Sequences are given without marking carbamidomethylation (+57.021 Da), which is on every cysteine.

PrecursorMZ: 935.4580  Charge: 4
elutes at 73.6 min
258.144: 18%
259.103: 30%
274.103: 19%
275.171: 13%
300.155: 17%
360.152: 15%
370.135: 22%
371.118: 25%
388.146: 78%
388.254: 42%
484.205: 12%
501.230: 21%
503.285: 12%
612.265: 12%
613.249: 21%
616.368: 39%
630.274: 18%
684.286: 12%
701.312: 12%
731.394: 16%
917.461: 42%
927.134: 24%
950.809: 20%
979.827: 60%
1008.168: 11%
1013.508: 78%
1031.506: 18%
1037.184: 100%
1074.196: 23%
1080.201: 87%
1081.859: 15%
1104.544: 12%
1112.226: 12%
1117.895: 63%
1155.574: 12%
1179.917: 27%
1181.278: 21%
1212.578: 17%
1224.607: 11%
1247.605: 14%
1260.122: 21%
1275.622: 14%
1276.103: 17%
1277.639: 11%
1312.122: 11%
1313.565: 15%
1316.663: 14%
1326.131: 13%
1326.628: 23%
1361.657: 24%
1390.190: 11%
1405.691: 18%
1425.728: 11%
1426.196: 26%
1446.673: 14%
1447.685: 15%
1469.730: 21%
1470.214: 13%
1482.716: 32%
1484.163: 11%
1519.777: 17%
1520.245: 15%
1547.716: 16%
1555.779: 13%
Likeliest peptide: NSGELEATSAFLASGQRADGYPIWSRQDDIDLQK
Assignment confidence: 0.99
Modified residues: none | Formula: C161H248N46O57 | Backbone bonds with an ion: 18 of 33 | Protein: Telomeric repeat-binding factor 2-interacting protein 1 (TERF2IP, Q9NYB0) | Residues: 339-372 | Protein's organism: Homo sapiens | Precursor neutral mass: 3737.803 Da | Residues the ladder does not order: N1-S2, S14-D19, G20-D28, Q33-K34
What each peak is: 1037.184 (y28³⁺), 1080.201 (y29³⁺), 388.146 (b4), 1013.508 (y27³⁺), 1117.895 (y30³⁺), 979.827 (y26³⁺), 917.461 (y15²⁺), 388.254 (y3), 616.368 (y5), 259.103 (b3), 1179.917 (y32³⁺), 371.118 (b4-NH3), 927.134 (y24³⁺), 370.135 (b4-H2O), 613.249 (b6-NH3), 501.230 (b5), 1260.122 (y22²⁺), 950.809 (y25³⁺), 274.103 (int. SGE), 258.144 (y2-NH3), 630.274 (b6), 300.155 (int. GEL), 731.394 (y6), 360.152 (a4), 1316.663 (y23²⁺), 275.171 (y2), 684.286 (b7-NH3), 612.265 (b6-H2O), 701.312 (b7), 503.285 (y4), 484.205 (b5-NH3), 1224.607 (y21²⁺), 1425.728 (y25²⁺), 1390.190 (y24²⁺)

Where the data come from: Organism: Homo sapiens. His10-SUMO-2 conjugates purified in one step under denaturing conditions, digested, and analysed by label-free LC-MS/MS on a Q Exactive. Sample details: strain: U2OS; treatment: hydroxyurea; time: 24 h; extract: His10-SUMO-2 conjugate purification (denaturing). Digestion: trypsin. The method of fragmentation was HCD.